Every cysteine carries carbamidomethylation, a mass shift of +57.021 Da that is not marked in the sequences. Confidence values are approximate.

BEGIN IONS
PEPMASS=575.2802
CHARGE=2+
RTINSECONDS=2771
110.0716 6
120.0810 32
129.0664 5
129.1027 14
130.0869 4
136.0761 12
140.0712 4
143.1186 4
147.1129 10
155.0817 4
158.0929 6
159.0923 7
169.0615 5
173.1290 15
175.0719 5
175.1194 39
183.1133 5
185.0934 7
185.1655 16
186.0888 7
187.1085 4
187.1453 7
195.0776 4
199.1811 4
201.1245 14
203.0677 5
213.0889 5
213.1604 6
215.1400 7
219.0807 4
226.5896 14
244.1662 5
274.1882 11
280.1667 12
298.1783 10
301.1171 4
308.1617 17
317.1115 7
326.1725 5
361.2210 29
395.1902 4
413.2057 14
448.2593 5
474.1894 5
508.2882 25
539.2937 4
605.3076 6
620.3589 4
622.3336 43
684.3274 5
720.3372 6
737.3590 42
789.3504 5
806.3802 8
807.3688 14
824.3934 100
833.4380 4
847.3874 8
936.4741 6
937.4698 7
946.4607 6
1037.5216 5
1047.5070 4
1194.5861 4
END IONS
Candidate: (pyro)-QTISDNFSVR
Confidence: near certain, 99%
Modified residues: cyclisation to pyroglutamate on the N-terminus; Calculated monoisotopic mass: 1148.5462 Da; Error: -0.3 ppm; Matched intensity: 71%; Bond coverage: 8 of 9; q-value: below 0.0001; Order not shown by the fragments: Q1-T2
Ion assignments: 824.3934 [y7] | 622.3336 [y5] | 737.3590 [y6] | 175.1194 [y1] | 120.0810 [imm(F)] | 361.2210 [y3] | 508.2882 [y4] | 308.1617 [b3-H2O] | 173.1290 [IS-CO internal] | 413.2057 [b4] | 201.1245 [IS internal] | 807.3688 [y7-NH3] | 274.1882 [y2] | 298.1783 [a3] | 806.3802 [y7-H2O] | 317.1115 [SDN internal] | 937.4698 [y8] | 215.1400 [TI internal] | 185.0934 [a2] | 187.1453 [TI-CO internal] | 720.3372 [y6-NH3] | 158.0929 [y1-NH3] | 605.3076 [y5-NH3] | 326.1725 [b3] | 789.3504 [b7] | 203.0677 [SD internal] | 175.0719 [SD-CO internal] | 183.1133 [IS-H2O internal] | 213.0889 [b2] | 187.1085 [SV internal] | 395.1902 [b4-H2O] | 195.0776 [b2-H2O]
Likely co-fragmented peptide: GQDMVFTVYGEHWR [z=3] - 186.0888 [b2] | 301.1171 [b3] | 684.3274 [y5] | 847.3874 [y6] | 946.4607 [y7] | 1047.5070 [y8]

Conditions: This sample is of Arabidopsis thaliana origin. Conditions of this sample: strain: Col-0; genotype: wild type; treatment: 15N metabolic labelling. enzyme=trypsin. MS/MS on Orbitrap Exploris 240, fragmentation by HCD.